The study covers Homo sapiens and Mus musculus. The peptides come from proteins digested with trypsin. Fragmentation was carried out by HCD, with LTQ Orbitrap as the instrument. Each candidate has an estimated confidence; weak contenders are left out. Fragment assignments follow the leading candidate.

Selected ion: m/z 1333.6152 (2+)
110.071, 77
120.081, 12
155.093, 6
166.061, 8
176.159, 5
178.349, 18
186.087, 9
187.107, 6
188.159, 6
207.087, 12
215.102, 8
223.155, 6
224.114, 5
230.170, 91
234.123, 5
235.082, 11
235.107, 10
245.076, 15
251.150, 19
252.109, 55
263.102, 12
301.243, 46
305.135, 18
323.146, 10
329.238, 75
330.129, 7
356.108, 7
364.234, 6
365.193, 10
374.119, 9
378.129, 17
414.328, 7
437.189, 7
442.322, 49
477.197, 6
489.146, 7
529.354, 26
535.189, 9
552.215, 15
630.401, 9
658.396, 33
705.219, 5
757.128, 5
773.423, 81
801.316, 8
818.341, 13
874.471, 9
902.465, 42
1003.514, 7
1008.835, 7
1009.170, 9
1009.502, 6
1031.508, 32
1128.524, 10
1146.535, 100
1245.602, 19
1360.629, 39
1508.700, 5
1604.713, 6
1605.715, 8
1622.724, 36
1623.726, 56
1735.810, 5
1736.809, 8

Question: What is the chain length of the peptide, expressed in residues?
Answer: It contains 21 residues.

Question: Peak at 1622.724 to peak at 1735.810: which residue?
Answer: The interval measures 113.086 and matches leucine or isoleucine (L/I), residue mass 113.084.

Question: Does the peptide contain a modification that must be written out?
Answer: Yes, this peptide has a TMT 6/10/11-plex tag on the N-terminus.

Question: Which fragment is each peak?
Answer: immonium H 110.071, immonium F 120.081, int(NA) 186.087, int(DV-CO) 187.107, int(DV) 215.102, int(IH-CO) 223.155, int(HN-CO) 224.114, cleaved tag 230.170, int(DF-CO) 235.107, int(ED) 245.076, int(IH) 251.150, int(HN) 252.109, int(DF) 263.102, a1 301.243, int(HNA) 323.146, b1 329.238, int(DVD) 330.129, int(EDE-H2O) 356.108, int(IIH) 364.234, int(IHN) 365.193, int(EDE) 374.119, int(DFD) 378.129, a2 414.328, int(HNAN) 437.189, b2 442.322, int(DVDF) 477.197, int(DEED) 489.146, b3 529.354, a4 630.401, b4 658.396, b5 773.423, y7-NH3 801.316, y7 818.341, a6 874.471, b6 902.465, a7 1003.514, b7 1031.508, b8-H2O 1128.524, b8 1146.535, b9 1245.602, b10 1360.629, b12-H2O 1604.713, b12-H2O iso1 1605.715, b12 1622.724, b12 iso1 1623.726, b13 1735.810, b13 iso1 1736.809

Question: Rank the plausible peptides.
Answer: (tmt)-VLSEDEEDVDFDIIHNANDTF
How sure: confident

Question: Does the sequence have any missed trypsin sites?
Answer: Count: 0.

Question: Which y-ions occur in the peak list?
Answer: y7.

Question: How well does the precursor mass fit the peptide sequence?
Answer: Error in ppm: -2.8 (calculated m/z 1333.6190).

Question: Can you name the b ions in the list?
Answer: b1, b2, b3, b4, b5, b6, b7, b8, b9, b10, b12 and b13.